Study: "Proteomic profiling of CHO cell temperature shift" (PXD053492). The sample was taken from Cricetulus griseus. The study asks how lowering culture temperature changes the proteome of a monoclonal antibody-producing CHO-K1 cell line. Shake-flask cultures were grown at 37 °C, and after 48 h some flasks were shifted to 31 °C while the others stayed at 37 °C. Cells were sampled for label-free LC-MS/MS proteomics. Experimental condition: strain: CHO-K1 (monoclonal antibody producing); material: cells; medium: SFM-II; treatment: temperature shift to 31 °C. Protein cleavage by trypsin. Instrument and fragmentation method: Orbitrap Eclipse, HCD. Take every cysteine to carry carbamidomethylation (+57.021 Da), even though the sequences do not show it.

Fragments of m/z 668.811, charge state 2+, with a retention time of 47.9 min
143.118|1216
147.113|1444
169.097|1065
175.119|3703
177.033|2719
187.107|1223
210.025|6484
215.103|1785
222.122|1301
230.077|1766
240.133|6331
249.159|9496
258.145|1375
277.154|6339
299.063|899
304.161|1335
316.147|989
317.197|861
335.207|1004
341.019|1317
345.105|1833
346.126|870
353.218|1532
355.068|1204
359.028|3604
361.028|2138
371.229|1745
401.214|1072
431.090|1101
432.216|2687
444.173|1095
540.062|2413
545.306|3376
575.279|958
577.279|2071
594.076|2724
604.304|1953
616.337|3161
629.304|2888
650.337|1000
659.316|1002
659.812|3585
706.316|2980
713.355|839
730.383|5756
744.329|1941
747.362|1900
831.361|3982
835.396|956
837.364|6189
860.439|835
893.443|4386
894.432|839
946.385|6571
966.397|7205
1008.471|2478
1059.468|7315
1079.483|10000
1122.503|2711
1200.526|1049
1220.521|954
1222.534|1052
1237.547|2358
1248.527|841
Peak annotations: 175.12 is y1 | 187.11 is a2 | 215.10 is b2 | 304.16 is y2 | 345.11 is internal DND | 432.22 is y3 | 444.17 is b4 | 545.31 is y4 | 616.34 is y5 | 659.81 is prec-H2O++ | 713.36 is y6-NH3 | 730.38 is y6 | 893.44 is y7 | 1008.47 is y8 | 1122.50 is y9 | 1220.52 is y10-NH3 | 1237.55 is y10
Match: VDNDYNALQER
Conf.: very strong, 99%
Modified residues: none | Calculated monoisotopic mass: 1335.6055 Da | Matched intensity: 25% | Bond coverage: 10 of 10 | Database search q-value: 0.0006 | Observed mass: 1335.607 Da | Order not shown by the fragments: none